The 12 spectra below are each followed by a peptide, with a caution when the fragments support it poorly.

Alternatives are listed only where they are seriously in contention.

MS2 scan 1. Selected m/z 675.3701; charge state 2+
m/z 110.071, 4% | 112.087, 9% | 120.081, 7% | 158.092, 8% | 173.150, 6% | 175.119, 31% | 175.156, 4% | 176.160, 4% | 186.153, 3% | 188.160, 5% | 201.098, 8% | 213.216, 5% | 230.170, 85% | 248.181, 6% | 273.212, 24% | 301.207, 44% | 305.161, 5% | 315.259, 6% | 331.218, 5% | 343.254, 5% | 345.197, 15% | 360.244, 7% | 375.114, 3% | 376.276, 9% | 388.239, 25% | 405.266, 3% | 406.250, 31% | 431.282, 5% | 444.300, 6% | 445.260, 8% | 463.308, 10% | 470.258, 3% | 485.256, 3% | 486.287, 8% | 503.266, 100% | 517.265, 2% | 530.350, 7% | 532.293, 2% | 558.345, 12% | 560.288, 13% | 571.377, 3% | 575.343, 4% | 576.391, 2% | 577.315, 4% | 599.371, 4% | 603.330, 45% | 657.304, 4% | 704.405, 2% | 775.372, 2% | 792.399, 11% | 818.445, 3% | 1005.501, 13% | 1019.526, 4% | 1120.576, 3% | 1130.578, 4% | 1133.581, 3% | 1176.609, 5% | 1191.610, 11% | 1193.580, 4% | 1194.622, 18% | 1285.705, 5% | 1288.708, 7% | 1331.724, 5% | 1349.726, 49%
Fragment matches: immonium R-NH3 at 112.087; immonium F at 120.081; y1-NH3 at 158.092; y1 at 175.119; tag ion at 230.170; y2-NH3 at 305.161; b1 at 331.218; b2 at 445.260; a3 at 530.350; b3 at 558.345; y7-NH3 at 775.372; y7 at 792.399; y9 at 1019.526
ID: (tmt)-TNLPSNTAFR (confidence 40%)

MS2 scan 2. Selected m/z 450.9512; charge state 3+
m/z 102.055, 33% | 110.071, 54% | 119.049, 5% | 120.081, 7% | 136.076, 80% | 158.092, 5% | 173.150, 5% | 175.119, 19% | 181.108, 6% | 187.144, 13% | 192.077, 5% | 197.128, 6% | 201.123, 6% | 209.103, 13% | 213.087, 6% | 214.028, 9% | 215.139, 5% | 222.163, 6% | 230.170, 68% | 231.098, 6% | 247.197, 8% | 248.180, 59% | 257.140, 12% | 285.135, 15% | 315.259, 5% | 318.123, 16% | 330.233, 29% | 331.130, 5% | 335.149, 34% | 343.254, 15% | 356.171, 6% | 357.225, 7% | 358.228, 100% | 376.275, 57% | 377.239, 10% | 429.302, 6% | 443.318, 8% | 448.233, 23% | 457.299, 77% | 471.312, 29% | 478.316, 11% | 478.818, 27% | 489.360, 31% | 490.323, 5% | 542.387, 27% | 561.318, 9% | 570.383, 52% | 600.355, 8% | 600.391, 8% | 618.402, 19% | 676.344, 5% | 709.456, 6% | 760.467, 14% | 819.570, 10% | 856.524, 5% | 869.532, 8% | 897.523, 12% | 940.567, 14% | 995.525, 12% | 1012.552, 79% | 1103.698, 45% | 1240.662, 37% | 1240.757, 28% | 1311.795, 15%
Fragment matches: immonium E at 102.055; immonium Y at 136.076; tag ion at 230.170; a1 at 315.259; b1 at 343.254; y1 at 376.275; a2 at 429.302; b2 at 457.299; y2 at 489.360; a3 at 542.387; b3 at 570.383; y3-H2O at 600.391; y3 at 618.402
ID: (tmt)-LNLYELK(tmt) (confidence 85%)
PTMs: a TMT 6/10/11-plex tag on the N-terminus and a TMT 6/10/11-plex tag on K7
Monoisotopic mass: 1349.8324 Da
Mass error: -0.5 ppm
Order not fixed by the main ion series: none

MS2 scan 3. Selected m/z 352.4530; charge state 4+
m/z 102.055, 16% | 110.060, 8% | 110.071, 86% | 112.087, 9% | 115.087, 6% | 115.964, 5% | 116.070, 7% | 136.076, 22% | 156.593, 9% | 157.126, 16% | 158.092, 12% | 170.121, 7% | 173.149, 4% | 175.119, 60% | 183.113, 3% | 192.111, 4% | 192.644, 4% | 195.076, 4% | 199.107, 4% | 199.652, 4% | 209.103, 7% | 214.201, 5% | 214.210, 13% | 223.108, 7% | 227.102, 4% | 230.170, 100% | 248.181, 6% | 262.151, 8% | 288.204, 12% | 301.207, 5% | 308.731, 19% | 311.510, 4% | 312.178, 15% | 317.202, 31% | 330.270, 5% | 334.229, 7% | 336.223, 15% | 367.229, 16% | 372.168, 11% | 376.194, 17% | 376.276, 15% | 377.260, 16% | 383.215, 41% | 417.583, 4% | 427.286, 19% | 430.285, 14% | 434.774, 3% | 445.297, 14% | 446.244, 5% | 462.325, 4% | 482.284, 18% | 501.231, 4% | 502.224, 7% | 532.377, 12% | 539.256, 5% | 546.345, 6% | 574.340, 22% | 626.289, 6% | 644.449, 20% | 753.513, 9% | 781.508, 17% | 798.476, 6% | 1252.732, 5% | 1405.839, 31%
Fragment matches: immonium H at 110.071; immonium R-NH3 at 112.087; immonium Y at 136.076; y1-NH3 at 158.092; y1 at 175.119; tag ion at 230.170; y2 at 262.151; y3 at 376.194; b4++ at 434.774; y4 at 539.256; y5 at 626.289; b2 at 644.449; a3 at 753.513; b3 at 781.508
ID: (tmt)-GK(tmt)HSYNSR (confidence 95%)
PTMs: a TMT 6/10/11-plex tag on the N-terminus and a TMT 6/10/11-plex tag on K2
Monoisotopic mass: 1405.7832 Da
Mass error: -0.2 ppm
Order not fixed by the main ion series: G1-K2

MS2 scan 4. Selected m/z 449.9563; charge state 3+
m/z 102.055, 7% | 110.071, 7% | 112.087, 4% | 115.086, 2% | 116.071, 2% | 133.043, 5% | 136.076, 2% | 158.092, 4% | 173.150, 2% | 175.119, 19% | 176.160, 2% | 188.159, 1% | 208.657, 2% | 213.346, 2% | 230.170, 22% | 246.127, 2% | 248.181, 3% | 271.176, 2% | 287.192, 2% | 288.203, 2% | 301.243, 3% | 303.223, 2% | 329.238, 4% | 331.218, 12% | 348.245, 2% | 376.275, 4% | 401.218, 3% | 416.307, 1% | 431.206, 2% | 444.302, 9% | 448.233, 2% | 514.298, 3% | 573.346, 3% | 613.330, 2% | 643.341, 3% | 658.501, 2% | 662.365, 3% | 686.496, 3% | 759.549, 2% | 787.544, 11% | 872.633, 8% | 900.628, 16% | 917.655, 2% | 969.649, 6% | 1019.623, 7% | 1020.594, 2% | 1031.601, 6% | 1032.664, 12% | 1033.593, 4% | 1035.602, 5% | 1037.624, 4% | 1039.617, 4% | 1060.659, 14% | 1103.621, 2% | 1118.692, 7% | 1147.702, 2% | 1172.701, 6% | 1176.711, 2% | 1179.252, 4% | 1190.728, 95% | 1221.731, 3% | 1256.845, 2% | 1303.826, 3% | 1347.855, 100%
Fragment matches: immonium R-NH3 at 112.087; immonium C(cam) at 133.043; y1-NH3 at 158.092; y1 at 175.119; tag ion at 230.170; y2-NH3 at 271.176; y2 at 288.203; a1 at 301.243; b1 at 329.238; y3-NH3 at 431.206; y3 at 448.233; a2 at 658.501; y5 at 662.365; b2 at 686.496; a3 at 759.549; b3 at 787.544; a4 at 872.633; b4 at 900.628; y6 at 1019.623; a5 at 1032.664; b5 at 1060.659; precursor at 1347.855
ID: (tmt)-VK(tmt)TLC(cam)LR (confidence 95%)
PTMs: a TMT 6/10/11-plex tag on the N-terminus, a TMT 6/10/11-plex tag on K2 and carbamidomethylation on C5
Monoisotopic mass: 1346.8474 Da
Mass error: -0.2 ppm
Order not fixed by the main ion series: none

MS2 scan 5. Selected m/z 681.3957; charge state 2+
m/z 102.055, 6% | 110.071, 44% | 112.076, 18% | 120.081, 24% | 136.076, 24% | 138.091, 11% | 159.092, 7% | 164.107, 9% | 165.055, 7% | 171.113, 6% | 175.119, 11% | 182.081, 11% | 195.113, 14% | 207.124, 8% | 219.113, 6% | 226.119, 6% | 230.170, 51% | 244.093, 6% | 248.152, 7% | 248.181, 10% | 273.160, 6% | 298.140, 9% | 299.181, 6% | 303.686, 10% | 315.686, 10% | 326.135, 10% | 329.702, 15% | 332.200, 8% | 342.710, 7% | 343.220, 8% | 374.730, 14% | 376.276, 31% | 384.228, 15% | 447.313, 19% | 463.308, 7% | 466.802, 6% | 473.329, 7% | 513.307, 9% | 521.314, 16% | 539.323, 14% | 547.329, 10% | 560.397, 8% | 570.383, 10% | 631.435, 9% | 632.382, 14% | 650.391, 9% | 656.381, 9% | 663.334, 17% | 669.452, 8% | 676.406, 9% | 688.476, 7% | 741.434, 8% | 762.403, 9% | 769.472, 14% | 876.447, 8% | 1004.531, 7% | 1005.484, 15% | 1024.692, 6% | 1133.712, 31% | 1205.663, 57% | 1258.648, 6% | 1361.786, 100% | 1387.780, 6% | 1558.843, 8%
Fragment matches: nothing assigned
ID: unknown

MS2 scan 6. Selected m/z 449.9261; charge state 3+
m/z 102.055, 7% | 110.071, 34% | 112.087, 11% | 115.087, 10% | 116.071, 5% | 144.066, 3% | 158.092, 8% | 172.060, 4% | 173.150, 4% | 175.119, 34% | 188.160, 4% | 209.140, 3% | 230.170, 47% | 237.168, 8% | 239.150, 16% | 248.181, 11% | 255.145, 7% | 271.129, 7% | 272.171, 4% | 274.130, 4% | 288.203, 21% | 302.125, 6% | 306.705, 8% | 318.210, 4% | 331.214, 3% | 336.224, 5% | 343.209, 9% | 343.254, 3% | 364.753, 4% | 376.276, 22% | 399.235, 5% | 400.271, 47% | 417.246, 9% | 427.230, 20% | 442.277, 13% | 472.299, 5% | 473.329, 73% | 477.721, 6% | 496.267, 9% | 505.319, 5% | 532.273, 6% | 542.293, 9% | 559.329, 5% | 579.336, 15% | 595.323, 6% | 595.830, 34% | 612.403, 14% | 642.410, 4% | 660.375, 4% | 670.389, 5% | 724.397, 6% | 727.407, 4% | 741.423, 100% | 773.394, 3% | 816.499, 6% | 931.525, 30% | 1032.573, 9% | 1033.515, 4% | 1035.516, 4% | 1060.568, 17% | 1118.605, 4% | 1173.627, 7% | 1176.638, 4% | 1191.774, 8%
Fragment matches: immonium E at 102.055; immonium R-NH3 at 112.087; y1-NH3 at 158.092; y1 at 175.119; tag ion at 230.170; y2 at 288.203; y3-H2O at 399.235; y3 at 417.246; y4 at 532.273; b3 at 816.499; b4 at 931.525; a5 at 1032.573; b5 at 1060.568
ID: (tmt)-NK(tmt)DDELR (confidence 60%)

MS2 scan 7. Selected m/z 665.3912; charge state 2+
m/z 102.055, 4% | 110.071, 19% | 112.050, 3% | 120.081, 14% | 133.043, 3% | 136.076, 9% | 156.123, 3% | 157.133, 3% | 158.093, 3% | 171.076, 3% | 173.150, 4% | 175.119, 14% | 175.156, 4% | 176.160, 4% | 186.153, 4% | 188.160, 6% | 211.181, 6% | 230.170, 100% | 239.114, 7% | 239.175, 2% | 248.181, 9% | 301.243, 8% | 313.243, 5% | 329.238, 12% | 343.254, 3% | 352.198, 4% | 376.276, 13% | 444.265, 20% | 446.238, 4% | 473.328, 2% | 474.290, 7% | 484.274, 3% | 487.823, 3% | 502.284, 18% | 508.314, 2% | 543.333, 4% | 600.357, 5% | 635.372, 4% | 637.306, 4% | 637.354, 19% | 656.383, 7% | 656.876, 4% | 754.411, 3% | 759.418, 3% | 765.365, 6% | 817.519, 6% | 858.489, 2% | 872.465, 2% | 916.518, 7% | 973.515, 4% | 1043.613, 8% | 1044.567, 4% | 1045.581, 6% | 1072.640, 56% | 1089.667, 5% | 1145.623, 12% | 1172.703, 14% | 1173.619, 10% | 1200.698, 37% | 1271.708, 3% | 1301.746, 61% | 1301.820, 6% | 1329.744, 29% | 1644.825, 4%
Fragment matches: nothing assigned
ID: unassigned

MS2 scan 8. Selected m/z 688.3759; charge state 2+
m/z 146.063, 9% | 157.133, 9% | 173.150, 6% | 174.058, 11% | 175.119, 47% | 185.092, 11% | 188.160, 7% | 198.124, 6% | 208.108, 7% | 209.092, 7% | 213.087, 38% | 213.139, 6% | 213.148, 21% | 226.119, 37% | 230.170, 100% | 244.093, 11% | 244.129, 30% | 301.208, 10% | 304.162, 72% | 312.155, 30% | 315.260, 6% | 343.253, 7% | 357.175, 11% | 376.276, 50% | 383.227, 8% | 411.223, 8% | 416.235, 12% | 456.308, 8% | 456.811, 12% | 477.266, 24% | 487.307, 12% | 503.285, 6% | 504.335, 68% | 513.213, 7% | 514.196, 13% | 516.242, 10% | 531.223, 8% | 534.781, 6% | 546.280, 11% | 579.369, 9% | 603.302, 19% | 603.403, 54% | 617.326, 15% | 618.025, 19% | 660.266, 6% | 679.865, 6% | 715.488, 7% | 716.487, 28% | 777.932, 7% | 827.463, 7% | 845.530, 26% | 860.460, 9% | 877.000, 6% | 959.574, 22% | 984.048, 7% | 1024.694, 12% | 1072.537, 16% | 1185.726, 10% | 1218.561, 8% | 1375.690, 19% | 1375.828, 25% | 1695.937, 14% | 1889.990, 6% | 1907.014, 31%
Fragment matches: nothing assigned
ID: unassigned

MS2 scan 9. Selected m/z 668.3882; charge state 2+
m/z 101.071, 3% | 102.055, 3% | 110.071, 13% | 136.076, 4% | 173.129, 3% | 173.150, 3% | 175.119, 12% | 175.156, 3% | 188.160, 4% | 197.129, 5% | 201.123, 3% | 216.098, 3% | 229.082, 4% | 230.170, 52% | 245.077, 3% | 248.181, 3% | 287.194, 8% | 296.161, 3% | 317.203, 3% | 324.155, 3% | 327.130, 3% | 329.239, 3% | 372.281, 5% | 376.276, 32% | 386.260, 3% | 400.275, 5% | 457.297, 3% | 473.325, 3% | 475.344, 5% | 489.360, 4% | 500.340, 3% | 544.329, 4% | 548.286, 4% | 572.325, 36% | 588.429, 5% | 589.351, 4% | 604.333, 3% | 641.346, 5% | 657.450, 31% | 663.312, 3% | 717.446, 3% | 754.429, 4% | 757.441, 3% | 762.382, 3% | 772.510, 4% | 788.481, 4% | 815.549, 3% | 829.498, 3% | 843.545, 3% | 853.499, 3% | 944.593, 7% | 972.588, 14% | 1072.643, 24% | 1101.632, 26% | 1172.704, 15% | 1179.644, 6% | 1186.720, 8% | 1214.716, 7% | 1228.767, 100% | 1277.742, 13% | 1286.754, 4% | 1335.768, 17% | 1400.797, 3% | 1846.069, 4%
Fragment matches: nothing assigned
ID: unknown

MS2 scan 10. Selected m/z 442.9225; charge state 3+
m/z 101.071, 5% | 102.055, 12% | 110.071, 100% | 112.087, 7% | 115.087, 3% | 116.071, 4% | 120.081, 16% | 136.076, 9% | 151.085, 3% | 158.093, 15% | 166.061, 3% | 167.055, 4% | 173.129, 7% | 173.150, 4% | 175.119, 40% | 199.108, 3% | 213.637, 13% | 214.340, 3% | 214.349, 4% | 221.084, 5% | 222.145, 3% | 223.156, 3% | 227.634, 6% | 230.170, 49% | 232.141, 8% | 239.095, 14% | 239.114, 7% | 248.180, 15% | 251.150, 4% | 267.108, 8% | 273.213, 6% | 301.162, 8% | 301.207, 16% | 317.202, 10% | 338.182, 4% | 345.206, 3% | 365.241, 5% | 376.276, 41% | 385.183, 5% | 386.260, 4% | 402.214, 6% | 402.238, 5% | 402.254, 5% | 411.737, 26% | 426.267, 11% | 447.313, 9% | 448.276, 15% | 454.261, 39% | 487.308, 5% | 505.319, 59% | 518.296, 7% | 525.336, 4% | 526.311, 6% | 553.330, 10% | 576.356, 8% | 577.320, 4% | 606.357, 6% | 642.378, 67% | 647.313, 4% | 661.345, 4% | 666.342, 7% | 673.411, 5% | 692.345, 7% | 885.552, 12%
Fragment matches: nothing assigned
ID: none found

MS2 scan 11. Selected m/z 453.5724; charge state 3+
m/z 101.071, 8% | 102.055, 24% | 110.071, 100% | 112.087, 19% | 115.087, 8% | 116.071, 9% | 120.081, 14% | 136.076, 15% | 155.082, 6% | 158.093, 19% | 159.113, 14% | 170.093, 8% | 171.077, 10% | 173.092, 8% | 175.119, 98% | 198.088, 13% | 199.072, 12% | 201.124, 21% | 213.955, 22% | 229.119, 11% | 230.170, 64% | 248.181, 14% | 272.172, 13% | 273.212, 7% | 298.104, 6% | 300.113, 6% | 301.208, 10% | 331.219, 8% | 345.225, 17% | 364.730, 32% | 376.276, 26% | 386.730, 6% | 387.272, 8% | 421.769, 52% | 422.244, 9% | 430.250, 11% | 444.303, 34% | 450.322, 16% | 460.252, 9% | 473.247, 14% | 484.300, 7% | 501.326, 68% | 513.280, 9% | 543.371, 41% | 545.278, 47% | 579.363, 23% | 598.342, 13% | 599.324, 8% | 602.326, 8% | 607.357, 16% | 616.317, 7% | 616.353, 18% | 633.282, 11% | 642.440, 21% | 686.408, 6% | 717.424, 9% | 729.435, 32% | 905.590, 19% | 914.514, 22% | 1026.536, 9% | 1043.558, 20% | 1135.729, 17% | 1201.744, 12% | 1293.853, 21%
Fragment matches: nothing assigned
ID: none found

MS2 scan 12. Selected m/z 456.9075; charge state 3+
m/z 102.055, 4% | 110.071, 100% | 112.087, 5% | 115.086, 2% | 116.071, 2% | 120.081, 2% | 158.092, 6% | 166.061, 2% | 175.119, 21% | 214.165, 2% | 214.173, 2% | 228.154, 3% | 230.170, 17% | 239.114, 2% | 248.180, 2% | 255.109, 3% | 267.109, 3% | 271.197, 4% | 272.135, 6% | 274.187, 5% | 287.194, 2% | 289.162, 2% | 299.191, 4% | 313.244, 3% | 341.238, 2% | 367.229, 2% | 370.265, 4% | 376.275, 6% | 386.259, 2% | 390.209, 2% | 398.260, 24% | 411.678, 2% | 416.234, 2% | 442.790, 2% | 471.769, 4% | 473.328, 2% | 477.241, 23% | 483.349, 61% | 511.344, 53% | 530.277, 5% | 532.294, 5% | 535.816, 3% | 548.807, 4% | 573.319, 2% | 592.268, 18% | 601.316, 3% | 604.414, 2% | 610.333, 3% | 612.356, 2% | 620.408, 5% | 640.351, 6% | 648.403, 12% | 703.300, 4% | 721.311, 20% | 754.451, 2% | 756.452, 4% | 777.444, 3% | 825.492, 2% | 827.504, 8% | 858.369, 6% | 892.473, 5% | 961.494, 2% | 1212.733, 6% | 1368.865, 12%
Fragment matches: nothing assigned
ID: unidentified

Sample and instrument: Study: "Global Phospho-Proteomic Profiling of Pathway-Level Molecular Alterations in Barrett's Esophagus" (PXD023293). The sample was sourced from Homo sapiens. The digestion used trypsin. Mass spectrometer used: Q Exactive HF-X. Note that fragments of known charge are reported as if singly charged.